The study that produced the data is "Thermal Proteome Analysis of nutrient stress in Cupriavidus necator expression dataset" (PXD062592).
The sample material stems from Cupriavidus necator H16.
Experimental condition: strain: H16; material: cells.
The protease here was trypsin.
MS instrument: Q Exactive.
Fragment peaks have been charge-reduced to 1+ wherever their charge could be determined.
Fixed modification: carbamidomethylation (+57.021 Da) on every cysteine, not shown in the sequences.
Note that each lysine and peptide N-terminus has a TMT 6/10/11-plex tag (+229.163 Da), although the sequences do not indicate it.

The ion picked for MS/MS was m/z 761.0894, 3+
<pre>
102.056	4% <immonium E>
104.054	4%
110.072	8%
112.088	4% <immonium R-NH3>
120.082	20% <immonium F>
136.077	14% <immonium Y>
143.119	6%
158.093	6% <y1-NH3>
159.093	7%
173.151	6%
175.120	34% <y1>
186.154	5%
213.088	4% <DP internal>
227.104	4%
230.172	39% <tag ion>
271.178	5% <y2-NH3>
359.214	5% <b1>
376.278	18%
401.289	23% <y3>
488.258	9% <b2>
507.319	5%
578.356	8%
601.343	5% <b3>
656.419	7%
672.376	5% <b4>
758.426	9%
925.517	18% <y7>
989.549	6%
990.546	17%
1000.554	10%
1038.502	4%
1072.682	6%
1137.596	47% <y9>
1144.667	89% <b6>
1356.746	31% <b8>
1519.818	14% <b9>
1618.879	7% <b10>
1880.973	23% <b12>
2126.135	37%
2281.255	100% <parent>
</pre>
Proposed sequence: EELAKDPDYVFDILR
Reliability: near certain
Other contenders: none found
Modified residues: only the fixed ones | Calculated mass: 2280.2407 Da | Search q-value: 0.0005 | From protein: Tryptophan--tRNA ligase (trpS, Q0KEA6) | Position in protein: 300-314 | Organism: Cupriavidus necator | Observed mass: 2280.246 Da